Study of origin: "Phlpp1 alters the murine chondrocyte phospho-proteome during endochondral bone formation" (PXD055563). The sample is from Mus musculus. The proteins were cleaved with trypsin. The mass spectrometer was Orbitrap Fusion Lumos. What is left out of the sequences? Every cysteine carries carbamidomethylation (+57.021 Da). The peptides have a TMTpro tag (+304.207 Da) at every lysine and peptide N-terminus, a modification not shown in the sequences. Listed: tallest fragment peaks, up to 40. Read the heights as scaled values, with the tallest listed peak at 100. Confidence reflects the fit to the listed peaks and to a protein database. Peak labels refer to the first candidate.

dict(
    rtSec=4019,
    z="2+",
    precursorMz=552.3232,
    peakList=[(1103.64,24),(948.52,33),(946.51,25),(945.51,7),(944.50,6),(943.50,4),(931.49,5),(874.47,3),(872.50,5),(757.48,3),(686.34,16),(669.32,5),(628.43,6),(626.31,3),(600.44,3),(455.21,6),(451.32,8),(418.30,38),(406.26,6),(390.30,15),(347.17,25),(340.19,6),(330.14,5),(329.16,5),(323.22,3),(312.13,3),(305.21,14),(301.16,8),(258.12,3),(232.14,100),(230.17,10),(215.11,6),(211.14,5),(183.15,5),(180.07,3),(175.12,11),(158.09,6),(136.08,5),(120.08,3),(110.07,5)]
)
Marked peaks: y1-NH3+ at 158.09, y1+ at 175.12, int PL-CO at 183.15, int PL at 211.14, y2-NH3+ at 215.11, y2+ at 232.14, cleaved tag at 305.21, y3-H2O+ at 329.16, y3-NH3+ at 330.14, int PLE at 340.19, y3+ at 347.17, a1+ at 390.30, b1+ at 418.30, int PLEN(deam) at 455.21, a3+ at 600.44, b3+ at 628.43, y6-NH3+ at 669.32, y6+ at 686.34, b4+ at 757.48, b5+ at 872.50, precursor+ at 1103.64
Proposed sequence: LPLEN(deam)GR - confident, 99%
Chemical formula: C42[13C]7H83N11[15N]2O15 | Monoisotopic mass: 1102.6307 Da | Precursor error: +1.0 ppm | Matched intensity: 69% | Bond coverage: 5 of 6 | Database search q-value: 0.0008 | Taxon: Mus musculus | Neutral mass: 1102.632 Da | Residues whose order the peaks leave open: P2-L3